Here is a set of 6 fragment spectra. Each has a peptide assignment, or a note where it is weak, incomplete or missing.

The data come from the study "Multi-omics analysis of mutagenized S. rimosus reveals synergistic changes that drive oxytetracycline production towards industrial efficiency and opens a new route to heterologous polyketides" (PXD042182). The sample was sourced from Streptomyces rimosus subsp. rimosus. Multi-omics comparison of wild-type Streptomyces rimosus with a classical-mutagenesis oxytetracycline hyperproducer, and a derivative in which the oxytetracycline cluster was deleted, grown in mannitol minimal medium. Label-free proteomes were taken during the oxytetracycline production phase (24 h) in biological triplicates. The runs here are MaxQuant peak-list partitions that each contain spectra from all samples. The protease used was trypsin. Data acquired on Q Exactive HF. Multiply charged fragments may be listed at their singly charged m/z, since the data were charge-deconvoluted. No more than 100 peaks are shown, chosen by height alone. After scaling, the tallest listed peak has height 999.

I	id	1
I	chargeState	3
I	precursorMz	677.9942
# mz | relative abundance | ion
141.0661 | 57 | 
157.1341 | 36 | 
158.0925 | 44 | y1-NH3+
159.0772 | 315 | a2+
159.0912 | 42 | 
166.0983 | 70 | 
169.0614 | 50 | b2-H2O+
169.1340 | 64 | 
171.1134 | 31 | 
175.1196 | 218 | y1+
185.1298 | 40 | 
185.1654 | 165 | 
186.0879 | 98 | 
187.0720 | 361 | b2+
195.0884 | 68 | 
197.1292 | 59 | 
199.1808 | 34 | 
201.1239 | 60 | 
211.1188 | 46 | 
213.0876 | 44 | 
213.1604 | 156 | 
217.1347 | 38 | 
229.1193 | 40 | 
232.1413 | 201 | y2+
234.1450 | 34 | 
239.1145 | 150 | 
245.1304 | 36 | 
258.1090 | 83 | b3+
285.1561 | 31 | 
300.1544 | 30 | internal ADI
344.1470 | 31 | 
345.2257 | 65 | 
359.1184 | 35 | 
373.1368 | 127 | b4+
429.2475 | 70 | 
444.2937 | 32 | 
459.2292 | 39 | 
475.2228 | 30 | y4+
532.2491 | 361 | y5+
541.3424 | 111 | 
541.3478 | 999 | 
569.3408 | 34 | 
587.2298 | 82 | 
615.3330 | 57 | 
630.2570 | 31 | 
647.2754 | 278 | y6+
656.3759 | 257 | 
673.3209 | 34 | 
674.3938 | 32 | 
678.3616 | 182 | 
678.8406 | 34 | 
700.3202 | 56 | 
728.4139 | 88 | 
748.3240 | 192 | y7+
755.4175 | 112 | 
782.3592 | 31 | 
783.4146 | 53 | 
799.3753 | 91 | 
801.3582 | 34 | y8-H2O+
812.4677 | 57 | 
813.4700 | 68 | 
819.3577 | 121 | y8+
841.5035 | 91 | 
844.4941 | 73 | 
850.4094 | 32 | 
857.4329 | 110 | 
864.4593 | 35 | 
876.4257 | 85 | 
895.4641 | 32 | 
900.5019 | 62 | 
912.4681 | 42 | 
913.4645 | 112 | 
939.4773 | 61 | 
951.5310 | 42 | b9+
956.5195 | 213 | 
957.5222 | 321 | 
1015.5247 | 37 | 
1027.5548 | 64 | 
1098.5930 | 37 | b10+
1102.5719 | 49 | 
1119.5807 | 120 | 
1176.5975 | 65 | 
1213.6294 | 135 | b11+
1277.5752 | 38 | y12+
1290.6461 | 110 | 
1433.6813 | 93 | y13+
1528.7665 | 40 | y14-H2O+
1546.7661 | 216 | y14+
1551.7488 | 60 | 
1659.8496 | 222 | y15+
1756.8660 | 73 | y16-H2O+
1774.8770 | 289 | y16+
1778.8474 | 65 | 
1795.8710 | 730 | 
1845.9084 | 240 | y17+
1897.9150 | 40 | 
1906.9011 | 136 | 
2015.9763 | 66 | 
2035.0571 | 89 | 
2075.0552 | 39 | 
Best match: DAADILRPVFDATDGQDGR
P(correct): 99%

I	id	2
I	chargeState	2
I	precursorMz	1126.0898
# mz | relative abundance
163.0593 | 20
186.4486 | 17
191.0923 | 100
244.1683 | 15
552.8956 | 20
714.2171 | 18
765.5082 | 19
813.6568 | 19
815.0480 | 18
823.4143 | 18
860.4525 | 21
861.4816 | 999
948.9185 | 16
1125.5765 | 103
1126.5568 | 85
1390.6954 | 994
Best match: unknown

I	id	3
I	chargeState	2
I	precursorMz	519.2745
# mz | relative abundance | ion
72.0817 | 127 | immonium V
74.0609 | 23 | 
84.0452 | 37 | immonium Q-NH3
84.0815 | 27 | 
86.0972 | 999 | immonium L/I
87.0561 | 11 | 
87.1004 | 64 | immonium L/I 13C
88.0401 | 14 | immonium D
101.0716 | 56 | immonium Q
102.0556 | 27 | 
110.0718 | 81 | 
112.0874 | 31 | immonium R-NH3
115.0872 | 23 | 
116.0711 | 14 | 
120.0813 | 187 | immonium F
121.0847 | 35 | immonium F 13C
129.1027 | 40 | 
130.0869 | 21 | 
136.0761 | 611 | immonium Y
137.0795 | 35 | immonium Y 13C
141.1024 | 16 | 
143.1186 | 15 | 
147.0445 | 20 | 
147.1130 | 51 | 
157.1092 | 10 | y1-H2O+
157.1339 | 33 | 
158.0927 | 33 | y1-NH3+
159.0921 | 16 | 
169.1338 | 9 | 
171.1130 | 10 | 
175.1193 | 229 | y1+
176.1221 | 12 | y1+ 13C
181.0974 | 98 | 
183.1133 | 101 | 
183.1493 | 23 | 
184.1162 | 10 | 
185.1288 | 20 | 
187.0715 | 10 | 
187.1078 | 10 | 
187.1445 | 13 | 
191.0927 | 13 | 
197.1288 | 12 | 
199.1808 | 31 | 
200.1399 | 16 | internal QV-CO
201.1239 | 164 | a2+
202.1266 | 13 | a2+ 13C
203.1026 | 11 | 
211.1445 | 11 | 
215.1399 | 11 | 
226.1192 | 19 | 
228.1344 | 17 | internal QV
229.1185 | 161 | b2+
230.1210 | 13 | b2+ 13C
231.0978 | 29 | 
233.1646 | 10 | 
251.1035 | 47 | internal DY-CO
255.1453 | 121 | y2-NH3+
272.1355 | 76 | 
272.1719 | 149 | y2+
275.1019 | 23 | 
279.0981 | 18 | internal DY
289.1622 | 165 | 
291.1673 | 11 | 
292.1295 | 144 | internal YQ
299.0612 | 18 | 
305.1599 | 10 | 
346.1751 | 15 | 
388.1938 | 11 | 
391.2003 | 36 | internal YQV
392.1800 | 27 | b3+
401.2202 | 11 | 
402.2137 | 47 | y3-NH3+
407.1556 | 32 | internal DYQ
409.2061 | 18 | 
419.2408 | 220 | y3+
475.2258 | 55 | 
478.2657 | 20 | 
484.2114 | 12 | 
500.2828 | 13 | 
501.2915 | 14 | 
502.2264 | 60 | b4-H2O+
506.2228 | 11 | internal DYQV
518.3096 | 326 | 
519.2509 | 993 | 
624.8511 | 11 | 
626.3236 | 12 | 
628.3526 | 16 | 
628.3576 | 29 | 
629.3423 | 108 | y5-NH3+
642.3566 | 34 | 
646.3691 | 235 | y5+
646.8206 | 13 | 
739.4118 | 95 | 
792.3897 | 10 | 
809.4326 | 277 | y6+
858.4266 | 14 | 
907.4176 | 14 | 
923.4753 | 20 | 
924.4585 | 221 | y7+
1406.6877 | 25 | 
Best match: LDYQVFPR
P(correct): 99%

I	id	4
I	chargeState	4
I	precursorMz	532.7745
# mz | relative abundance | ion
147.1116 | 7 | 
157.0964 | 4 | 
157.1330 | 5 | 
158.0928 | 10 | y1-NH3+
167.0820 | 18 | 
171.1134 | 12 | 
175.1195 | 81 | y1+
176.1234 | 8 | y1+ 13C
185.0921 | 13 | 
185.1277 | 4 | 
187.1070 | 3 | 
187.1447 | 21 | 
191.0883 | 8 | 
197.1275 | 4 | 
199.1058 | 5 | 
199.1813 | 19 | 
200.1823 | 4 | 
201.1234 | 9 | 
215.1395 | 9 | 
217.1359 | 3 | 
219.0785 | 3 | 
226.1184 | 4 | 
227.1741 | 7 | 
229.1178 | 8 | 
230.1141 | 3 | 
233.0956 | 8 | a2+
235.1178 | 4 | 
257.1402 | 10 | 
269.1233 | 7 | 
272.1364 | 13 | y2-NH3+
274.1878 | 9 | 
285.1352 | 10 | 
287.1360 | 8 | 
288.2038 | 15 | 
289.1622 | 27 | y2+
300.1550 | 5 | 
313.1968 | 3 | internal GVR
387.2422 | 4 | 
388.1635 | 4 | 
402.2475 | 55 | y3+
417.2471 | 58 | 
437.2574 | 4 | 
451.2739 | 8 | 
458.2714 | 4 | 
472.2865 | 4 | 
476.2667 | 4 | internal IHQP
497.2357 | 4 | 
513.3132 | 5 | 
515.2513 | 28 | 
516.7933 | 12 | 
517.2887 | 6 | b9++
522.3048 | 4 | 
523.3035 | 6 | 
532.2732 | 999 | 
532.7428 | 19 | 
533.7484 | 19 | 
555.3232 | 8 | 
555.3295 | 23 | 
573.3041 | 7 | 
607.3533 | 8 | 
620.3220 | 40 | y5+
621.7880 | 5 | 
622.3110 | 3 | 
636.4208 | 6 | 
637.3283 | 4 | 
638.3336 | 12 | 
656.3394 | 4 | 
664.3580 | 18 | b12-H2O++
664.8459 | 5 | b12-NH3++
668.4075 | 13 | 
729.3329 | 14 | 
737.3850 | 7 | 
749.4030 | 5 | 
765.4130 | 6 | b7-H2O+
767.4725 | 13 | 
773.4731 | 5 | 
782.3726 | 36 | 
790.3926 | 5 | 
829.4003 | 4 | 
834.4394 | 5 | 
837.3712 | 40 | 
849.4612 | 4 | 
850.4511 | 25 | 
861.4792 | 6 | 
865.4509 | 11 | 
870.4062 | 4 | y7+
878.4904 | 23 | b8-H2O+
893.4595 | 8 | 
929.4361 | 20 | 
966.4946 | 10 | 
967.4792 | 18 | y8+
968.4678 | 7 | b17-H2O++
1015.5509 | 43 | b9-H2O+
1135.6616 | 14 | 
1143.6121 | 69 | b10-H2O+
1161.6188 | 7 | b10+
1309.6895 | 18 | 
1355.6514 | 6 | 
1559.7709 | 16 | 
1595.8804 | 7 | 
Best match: EMGVRPLIHQPSYSMINR
P(correct): 90%

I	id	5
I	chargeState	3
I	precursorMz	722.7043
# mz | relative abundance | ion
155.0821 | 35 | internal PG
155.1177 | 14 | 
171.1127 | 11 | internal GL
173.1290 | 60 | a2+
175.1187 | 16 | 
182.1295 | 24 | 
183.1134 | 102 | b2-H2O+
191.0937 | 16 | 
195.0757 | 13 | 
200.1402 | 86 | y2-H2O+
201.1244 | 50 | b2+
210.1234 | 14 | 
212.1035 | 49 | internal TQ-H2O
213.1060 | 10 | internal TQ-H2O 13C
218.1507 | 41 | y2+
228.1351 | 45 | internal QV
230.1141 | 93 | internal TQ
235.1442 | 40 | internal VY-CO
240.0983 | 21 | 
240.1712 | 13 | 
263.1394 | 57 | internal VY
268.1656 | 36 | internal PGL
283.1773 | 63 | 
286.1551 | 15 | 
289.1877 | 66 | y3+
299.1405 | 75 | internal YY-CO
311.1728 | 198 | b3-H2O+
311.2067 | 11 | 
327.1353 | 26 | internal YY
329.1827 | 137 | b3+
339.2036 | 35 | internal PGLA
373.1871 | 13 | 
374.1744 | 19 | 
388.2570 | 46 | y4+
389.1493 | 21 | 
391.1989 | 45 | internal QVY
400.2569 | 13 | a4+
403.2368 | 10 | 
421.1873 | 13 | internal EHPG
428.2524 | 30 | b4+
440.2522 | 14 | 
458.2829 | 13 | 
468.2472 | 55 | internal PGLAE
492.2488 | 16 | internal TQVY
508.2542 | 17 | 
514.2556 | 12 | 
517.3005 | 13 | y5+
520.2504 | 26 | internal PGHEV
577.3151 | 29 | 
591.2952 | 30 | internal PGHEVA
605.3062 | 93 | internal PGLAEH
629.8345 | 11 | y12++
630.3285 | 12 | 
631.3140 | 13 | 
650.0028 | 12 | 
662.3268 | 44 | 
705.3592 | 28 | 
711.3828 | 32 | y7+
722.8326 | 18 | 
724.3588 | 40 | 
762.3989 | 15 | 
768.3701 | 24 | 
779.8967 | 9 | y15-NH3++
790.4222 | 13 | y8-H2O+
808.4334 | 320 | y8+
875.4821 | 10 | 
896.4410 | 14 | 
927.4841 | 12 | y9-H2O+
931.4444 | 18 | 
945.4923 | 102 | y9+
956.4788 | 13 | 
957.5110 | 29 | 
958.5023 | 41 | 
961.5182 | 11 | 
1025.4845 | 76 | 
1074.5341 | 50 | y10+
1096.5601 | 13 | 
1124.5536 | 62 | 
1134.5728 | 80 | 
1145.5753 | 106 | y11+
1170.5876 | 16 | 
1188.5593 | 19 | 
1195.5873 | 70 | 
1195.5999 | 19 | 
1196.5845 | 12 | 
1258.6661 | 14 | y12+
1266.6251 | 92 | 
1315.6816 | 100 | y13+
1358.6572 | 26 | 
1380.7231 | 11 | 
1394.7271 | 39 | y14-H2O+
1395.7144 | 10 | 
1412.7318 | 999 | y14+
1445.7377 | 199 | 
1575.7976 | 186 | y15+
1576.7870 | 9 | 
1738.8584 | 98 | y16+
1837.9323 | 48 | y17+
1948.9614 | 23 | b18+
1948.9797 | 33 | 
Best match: VTQVYYPGLAEHPGHEVAAK
P(correct): 99%

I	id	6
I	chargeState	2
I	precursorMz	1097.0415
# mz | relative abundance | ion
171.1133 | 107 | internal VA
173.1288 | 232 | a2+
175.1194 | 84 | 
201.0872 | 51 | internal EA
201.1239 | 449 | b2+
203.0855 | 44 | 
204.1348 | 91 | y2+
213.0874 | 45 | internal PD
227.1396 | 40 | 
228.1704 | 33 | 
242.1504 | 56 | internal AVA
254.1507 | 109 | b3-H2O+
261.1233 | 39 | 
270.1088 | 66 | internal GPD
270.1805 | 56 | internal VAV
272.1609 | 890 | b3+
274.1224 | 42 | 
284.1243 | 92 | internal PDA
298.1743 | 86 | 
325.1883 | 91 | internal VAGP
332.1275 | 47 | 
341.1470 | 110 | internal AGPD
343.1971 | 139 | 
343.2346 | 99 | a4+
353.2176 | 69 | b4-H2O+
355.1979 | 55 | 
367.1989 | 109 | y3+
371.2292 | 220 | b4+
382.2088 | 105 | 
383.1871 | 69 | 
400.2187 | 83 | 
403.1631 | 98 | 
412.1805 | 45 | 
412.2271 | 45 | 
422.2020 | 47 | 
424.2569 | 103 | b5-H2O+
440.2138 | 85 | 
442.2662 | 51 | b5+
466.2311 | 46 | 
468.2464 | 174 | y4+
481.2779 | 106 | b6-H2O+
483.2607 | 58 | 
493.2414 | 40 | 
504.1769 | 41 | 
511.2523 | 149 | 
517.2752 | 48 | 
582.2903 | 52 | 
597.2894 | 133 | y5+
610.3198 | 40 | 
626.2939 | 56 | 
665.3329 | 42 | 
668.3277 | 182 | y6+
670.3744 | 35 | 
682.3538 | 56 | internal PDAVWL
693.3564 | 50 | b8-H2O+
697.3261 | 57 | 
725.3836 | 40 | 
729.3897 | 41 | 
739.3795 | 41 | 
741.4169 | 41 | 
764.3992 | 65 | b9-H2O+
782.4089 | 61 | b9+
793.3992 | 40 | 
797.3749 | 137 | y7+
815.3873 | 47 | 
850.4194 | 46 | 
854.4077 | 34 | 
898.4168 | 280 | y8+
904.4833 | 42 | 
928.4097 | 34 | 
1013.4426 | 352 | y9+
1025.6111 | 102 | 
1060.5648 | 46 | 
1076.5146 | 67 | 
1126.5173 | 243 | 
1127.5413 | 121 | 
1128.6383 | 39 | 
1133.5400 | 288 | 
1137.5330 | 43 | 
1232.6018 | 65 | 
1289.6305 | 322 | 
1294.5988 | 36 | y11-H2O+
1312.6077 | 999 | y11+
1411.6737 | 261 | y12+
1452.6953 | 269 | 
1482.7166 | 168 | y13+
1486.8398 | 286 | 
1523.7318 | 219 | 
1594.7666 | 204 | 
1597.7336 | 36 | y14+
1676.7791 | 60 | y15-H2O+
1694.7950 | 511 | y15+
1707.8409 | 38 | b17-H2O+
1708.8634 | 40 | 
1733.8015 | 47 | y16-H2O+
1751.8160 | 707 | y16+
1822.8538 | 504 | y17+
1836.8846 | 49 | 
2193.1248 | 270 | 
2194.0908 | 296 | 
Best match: TVAVAGPDAVWLDTEAETYGK
P(correct): 99%